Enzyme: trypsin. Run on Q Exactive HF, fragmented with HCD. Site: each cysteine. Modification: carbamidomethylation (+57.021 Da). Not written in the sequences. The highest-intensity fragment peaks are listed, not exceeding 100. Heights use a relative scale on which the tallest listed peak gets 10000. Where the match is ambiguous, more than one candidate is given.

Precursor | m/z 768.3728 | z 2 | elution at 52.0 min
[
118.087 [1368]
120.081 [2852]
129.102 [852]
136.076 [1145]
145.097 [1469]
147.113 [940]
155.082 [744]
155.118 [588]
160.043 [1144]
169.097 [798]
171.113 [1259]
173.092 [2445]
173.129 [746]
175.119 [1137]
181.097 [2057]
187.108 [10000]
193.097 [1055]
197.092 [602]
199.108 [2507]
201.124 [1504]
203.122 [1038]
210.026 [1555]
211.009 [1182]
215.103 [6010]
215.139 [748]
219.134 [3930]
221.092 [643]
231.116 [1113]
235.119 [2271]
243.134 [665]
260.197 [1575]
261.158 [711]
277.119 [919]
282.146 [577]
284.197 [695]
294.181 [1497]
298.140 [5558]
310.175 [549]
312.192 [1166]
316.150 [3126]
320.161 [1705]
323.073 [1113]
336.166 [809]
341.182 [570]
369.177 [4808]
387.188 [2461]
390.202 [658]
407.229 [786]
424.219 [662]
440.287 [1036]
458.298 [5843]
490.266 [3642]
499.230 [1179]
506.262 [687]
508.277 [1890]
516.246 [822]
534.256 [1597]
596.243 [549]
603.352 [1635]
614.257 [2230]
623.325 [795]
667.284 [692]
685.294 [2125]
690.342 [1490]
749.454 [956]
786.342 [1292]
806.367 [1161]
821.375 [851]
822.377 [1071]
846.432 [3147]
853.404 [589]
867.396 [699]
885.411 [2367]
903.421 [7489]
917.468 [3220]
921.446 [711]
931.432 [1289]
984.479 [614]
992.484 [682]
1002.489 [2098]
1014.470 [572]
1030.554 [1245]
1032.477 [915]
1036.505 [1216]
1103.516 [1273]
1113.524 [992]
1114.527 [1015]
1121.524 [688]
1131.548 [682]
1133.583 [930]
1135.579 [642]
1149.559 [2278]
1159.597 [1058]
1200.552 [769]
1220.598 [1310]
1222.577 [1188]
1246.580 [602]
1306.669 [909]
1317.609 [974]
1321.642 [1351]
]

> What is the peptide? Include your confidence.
{"DVTAFVPHTYDATV": "99%"}

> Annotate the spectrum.
118.087 y1 | 120.081 imm F | 136.076 imm Y | 145.097 internal TA-CO | 155.082 internal TA-H2O | 173.092 internal TA | 187.108 a2 | 197.092 b2-H2O | 201.124 y2-H2O | 215.103 b2 | 219.134 y2 | 235.119 internal PH | 298.140 b3-H2O | 316.150 b3 | 320.161 internal TAF | 336.166 internal PHT | 369.177 b4-H2O | 387.188 b4 | 499.230 internal PHTY | 506.262 a5 | 516.246 b5-H2O | 534.256 b5 | 614.257 internal PHTYD | 685.294 internal PHTYDA | 806.367 y7 | 885.411 y8-H2O | 903.421 y8 | 984.479 y9-H2O | 1002.489 y9 | 1131.548 b10 | 1149.559 y10 | 1220.598 y11 | 1246.580 b11 | 1317.609 b12 | 1321.642 y12

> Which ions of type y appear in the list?
y1, y2, y7, y8, y9, y10, y11 and y12.

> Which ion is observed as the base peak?
m/z 187.108: a2, the first 2 residues (DV), charge 1+, minus CO.